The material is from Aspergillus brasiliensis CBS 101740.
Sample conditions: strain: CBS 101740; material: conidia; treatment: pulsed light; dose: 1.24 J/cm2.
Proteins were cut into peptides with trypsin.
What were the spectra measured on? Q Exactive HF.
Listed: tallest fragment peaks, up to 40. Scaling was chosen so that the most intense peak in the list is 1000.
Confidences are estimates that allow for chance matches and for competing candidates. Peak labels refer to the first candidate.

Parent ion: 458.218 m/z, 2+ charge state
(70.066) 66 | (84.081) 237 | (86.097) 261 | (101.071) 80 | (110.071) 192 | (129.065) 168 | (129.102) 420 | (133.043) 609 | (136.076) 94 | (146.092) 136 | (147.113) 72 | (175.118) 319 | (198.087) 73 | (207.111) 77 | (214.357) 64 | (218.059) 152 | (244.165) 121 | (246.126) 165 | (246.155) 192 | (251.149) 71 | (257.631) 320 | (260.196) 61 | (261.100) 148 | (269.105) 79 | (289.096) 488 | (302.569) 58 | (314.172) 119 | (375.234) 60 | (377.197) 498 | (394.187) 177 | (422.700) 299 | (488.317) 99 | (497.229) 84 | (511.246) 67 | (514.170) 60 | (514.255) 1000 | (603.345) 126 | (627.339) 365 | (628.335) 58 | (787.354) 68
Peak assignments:
- y1, 175.118
- y2, 246.155
- y3, 377.197
- y4, 514.255
- y4^2+, 257.631
- y5, 627.339
- y5^2+, 314.172
- y6^2+, 394.187
- y7^2+, 422.700
- b2, 129.065
- b3, 289.096
- y4-NH3, 497.229
- a2, 101.071
- a3, 261.100
- GC[Carbamidomethyl] internal, 218.059
- IH internal, 251.149
- HM internal, 269.105
- imm. L/I, 86.097
- imm. H, 110.071
- imm. C(cam), 133.043
First choice: AGC[Carbamidomethyl]IHMAR, very high, 99%
PTMs: carbamidomethylation on C3
Elemental formula: C36H62N14O10S2
Theoretical neutral mass: 914.4215 Da
Share of listed intensity explained: 72%
Cleavages seen: 7 of 7
Stretches of unproven order: none